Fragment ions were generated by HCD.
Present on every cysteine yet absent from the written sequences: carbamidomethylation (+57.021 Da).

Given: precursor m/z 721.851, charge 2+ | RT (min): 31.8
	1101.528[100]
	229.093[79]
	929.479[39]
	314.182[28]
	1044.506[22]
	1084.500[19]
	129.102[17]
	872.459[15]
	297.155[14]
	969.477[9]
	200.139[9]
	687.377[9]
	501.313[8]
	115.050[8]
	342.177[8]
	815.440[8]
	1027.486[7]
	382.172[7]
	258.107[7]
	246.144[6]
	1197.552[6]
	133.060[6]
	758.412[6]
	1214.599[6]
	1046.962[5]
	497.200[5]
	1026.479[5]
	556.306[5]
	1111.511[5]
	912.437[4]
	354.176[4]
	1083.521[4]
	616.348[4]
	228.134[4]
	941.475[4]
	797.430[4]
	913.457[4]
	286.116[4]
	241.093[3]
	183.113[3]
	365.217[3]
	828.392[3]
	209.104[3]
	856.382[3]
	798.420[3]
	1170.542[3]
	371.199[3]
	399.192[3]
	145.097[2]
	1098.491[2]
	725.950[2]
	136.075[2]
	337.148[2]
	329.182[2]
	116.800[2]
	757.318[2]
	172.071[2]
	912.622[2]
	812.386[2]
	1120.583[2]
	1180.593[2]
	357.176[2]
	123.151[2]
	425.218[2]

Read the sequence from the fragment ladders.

Taking the precursor at m/z 721.851 with its charge of 2+, we get a neutral mass of 1441.687 Da.

y ladder, starting at 19.018 for water plus a proton, read from the C-terminus:
y1 133.060: +114.042 = N
y2 246.144: +113.084 = L/I
y4 501.313: +255.169 = a gap, perhaps R + V
y5 616.348: +115.035 = D
y6 687.377: +71.029 = A
y7 758.412: +71.035 = A
y8 815.440: +57.028 = G
y9 872.459: +57.019 = G
y10 929.479: +57.020 = G
y11 1044.506: +115.027 = D
y12 1101.528: +57.022 = G
y13 1214.599: +113.071 = L/I
MH+ minus the last y ion: 228.10 = a gap, perhaps D + L/I, or E + V, or M + P, or N + N

b series, read from the N-terminus, starting from a proton (1.007):
b ion 115.050: +114.043 = tentatively N, or G + G
b ion 229.093: +114.043 = N
b ion 342.177: +113.084 = L/I
b ion 1098.491: +756.314 = an unresolved gap
b ion 1197.552: +99.061 = V
Delta mass, final b ion to full peptide (MH+ minus water): 227.13 = a gap, perhaps A + R, or L/I + N, or Q + V

b 1098.491 plus y 501.313 differs from the neutral mass plus two protons by 156.10 = R

The steps fix [114.043]NLGDGGGAADRVLN, where a mass stands for residues that they leave open. L is written for L/I.

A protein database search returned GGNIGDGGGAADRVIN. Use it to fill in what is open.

114.043: GG, 114.043 by calculation
The whole peptide comes to 1441.691 Da, against 1441.687 measured.

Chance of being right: 99%
Fragment ions:
115.05,b2
133.06,y1
172.07,int. GN
228.13,y2-H2O
229.09,b3
246.14,y2
258.11,int. AAD
314.18,a4
342.18,b4
382.17,b5-NH3
497.20,b6-NH3
501.31,y4
616.35,y5
687.38,y6
758.41,y7
797.43,y8-H2O
798.42,y8-NH3
815.44,y8
872.46,y9
929.48,y10
1027.49,y11-NH3
1044.51,y11
1083.52,y12-H2O
1084.50,y12-NH3
1098.49,b13
1101.53,y12
1197.55,b14
1214.60,y13